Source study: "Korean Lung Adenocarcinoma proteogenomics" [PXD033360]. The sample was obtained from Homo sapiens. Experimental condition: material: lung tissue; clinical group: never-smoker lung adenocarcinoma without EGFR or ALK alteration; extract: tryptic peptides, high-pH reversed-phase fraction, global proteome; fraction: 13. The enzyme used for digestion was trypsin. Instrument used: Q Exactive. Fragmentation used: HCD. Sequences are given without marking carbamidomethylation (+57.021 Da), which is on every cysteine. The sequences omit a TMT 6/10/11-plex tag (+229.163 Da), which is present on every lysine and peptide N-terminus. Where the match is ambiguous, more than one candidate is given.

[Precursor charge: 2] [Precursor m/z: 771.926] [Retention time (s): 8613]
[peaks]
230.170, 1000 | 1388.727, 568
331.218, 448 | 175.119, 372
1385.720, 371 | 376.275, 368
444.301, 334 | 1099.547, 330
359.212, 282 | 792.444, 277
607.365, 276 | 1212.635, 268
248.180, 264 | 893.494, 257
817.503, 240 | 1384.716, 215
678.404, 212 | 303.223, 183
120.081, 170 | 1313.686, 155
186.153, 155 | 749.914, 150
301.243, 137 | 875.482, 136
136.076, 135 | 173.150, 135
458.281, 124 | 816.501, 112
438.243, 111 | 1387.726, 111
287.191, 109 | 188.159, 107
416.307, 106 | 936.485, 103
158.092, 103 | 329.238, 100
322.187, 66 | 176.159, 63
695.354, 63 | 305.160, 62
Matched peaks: 120.081 -> immonium F; 136.076 -> immonium Y; 158.092 -> y1-NH3; 175.119 -> y1; 230.170 -> intact tag; 303.223 -> a1; 305.160 -> y2-NH3; 322.187 -> y2; 331.218 -> b1; 416.307 -> a2; 444.301 -> b2; 607.365 -> b3; 678.404 -> b4; 792.444 -> b5; 875.482 -> b6-H2O; 893.494 -> b6; 936.485 -> y8; 1099.547 -> y9; 1212.635 -> y10
ID: TIYANTINTFR (firm)
Mods: only the fixed ones | Chemical formula: C67[13C]4H112N17[15N]O20